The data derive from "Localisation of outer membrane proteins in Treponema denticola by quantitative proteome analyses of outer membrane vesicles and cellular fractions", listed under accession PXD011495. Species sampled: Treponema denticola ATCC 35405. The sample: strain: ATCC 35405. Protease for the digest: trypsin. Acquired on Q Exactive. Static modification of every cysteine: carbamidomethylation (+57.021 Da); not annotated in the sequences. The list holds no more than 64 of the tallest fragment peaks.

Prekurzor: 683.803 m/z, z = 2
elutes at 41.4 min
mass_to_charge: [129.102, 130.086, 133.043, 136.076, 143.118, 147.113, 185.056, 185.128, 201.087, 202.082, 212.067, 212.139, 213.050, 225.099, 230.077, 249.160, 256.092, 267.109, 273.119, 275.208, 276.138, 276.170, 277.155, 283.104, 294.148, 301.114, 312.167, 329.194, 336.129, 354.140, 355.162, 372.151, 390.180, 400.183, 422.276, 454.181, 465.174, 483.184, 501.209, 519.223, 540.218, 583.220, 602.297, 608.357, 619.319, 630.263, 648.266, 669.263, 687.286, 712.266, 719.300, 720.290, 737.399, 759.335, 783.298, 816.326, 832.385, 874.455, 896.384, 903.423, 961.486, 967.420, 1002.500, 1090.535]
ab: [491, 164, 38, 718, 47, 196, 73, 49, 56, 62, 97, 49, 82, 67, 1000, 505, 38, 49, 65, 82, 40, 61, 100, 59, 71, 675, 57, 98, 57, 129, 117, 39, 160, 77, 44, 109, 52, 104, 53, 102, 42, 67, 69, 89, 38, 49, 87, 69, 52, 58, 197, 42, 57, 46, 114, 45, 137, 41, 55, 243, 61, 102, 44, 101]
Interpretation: DNAVALAEECM[+15.9949]K (99%)
Modifications: oxidation on M11
Molecular formula: C54H91N15O22S2
Calculated monoisotopic mass: 1365.5905 Da
Bond coverage: 10 of 11
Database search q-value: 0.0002
Source protein: Serine hydroxymethyltransferase (glyA, Q73JA7)
Species: Treponema denticola
Residues the ladder does not order: D1-N2
Assignments: 147.113: y1, 294.148: y2, 454.181: y3, 583.220: y4, 712.266: y5, 783.298: y6, 896.384: y7, 967.420: y8, 230.077: b2, 301.114: b3, 400.183: b4, 129.102: y1-H2O, 130.086: y1-NH3, 276.138: y2-H2O, 390.180: y3-CH4SO, 519.223: y4-CH4SO, 648.266: y5-CH4SO, 719.300: y6-CH4SO, 832.385: y7-CH4SO, 903.423: y8-CH4SO, 212.067: b2-H2O, 213.050: b2-NH3, 283.104: b3-H2O, 202.082: a2, 273.119: a3, 133.043: C(cam) immonium
Likely also present: YLESHEWFKK [z=2] - 275.208: y2, 277.155: b2, 422.276: y3, 608.357: y4, 737.399: y5, 759.335: b6, 874.455: y6, 961.486: y7, 1090.535: y8